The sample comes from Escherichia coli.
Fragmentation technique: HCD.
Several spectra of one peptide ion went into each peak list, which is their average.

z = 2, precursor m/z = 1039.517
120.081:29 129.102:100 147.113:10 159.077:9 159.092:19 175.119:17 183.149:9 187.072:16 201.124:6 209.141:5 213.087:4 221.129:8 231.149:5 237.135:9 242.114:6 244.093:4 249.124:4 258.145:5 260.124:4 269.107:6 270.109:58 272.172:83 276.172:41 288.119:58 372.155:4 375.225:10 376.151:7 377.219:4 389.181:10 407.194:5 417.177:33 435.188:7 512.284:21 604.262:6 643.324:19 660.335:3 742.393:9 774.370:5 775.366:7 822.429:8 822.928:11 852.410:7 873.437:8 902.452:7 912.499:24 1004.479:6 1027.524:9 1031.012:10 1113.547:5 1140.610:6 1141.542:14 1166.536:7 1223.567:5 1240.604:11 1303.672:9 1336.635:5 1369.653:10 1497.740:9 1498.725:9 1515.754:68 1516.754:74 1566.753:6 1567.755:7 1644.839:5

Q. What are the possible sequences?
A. DATFKPDYLDGLVMHVEK (99%)

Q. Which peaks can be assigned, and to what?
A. imm(F) (120.081), y1-H2O (129.102), y1 (147.113), a2 (159.077), b2 (187.072), internal HV-CO (209.141), internal PD (213.087), internal TF-CO (221.129), internal HV (237.135), internal TF (249.124), y2-H2O (258.145), a3 (260.124), internal MH (269.107), b3-H2O (270.109), internal FK (276.172), b3 (288.119), y3 (375.225), internal PDY (376.151), internal TFK (377.219), a4 (407.194), b4-H2O (417.177), b4 (435.188), y4 (512.284), internal PDYLD (604.262), y5 (643.324), b6 (660.335), y6 (742.393), b7 (775.366), y14²⁺ (822.429), y14²⁺ M+1 (822.928), b15²⁺ (852.410), y8 (912.499), y9 (1027.524), p-NH3²⁺ (1031.012), y10 (1140.610), b10 (1166.536), b11 (1223.567), y11 (1303.672), b12 (1336.635), y13-H2O (1497.740), y13-NH3 (1498.725), y13 (1515.754), y13 M+1 (1516.754), b14 (1566.753), b14 M+1 (1567.755)